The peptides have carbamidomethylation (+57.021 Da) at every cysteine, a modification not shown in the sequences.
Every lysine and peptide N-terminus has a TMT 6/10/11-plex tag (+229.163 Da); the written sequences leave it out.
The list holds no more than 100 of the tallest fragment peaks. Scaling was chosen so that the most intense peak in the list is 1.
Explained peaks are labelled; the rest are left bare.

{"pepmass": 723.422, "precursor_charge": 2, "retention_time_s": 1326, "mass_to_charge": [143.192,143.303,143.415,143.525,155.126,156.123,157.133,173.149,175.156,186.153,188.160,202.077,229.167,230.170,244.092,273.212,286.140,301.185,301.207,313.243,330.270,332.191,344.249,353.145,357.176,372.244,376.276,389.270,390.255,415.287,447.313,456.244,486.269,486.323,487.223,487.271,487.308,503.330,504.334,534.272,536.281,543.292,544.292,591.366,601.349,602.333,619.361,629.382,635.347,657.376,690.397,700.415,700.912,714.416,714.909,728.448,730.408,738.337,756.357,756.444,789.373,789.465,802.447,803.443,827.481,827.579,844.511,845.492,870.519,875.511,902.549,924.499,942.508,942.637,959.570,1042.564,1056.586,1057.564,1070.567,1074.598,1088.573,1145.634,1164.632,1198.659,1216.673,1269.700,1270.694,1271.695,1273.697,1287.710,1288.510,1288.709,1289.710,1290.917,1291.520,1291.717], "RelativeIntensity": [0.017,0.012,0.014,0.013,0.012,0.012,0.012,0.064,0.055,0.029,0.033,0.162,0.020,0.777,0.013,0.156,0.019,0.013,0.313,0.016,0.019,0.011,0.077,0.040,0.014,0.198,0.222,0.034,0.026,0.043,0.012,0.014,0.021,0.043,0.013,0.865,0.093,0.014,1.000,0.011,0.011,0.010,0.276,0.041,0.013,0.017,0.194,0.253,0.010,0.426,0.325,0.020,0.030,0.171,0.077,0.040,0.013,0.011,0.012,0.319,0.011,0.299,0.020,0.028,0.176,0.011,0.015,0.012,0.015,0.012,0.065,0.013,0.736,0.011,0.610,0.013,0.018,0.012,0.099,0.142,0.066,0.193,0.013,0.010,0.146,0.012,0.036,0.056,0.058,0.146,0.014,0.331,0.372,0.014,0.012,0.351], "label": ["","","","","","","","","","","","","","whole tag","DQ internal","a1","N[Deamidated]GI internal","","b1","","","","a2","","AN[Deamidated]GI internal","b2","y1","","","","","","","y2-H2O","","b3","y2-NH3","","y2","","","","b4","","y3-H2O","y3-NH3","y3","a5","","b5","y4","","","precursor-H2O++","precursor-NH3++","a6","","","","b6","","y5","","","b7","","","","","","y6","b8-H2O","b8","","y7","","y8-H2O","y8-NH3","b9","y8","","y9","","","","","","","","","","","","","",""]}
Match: AAN[Deamidated]GIVADQK (0.99)
PTMs: deamidation on N3
Monoisotopic mass: 1444.8291 Da
Share of listed intensity explained: 75%
Bonds covered: 9 of 9
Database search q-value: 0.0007
Source protein: Dipeptidyl-peptidase (EU348_18435, A0A411DRR5)
Stretches of unproven order: none

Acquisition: The analysed material came from Chryseobacterium sp. P567. Conditions of this sample: strain: WX1; material: cells; time: 24 h; medium: doxycycline degradation medium. Digested with trypsin. The instrument in this experiment was Orbitrap Exploris 480; ions were fragmented by HCD.